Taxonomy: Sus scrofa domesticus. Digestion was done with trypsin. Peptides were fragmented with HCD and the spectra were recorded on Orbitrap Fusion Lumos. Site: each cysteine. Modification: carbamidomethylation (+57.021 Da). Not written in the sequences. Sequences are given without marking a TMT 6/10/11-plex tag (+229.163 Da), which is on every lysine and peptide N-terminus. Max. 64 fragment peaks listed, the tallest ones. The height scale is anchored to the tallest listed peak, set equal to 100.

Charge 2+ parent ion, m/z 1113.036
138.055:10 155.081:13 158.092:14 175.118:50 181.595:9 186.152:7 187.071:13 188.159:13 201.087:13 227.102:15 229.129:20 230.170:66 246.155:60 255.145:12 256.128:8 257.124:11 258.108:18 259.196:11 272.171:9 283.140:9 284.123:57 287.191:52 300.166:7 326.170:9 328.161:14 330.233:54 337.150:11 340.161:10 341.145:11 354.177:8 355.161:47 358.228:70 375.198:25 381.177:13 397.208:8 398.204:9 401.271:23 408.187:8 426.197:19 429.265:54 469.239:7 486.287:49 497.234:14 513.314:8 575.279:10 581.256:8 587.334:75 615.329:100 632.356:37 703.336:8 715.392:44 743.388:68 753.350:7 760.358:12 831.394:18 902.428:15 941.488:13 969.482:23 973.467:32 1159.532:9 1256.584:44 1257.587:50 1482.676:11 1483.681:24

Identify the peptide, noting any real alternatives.
#1 GAAGEQPEPGEAAAGGAAEEAR: almost certain

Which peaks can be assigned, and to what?
b5 = 615.329, a5 = 587.334, b2 = 358.228, b6 = 743.388, intact tag = 230.170, y2 = 246.155, internal EPG = 284.123, a2 = 330.233, b3 = 429.265, b1 = 287.191, y14 isotope = 1257.587, y1 = 175.118, b4 = 486.287, internal EQP = 355.161, a6 = 715.392, y14 = 1256.584, y11 = 973.467, y3 = 375.198, b8 = 969.482, a3 = 401.271, y2-NH3 = 229.129, internal PGEAA = 426.197, internal EQ = 258.108, y9 = 831.394, internal PE = 227.102, y10 = 902.428, internal PGEAAA = 497.234, y1-NH3 = 158.092, internal GE = 187.071, a8 = 941.488, internal PG = 155.081, internal PEPG = 381.177, internal EA = 201.087, y8 = 760.358, y16 = 1482.676, internal AAGG = 257.124, a1 = 259.196, internal EQP-H2O = 337.150, y5 = 575.279, y13 = 1159.532, y7 = 703.336, internal PEPGEA = 581.256

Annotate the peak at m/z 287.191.
The ion b1 accounts for m/z 287.191: the first residue (G), charge 1+.

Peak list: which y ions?
y1, y2, y3, y5, y7, y8, y9, y10, y11, y13, y14 and y16.

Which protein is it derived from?
Golgi resident protein GCP60 (A0A8D1CQZ1), residues 52 to 73; it is shared, with other genes numbering 3.

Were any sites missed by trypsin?
No site was missed.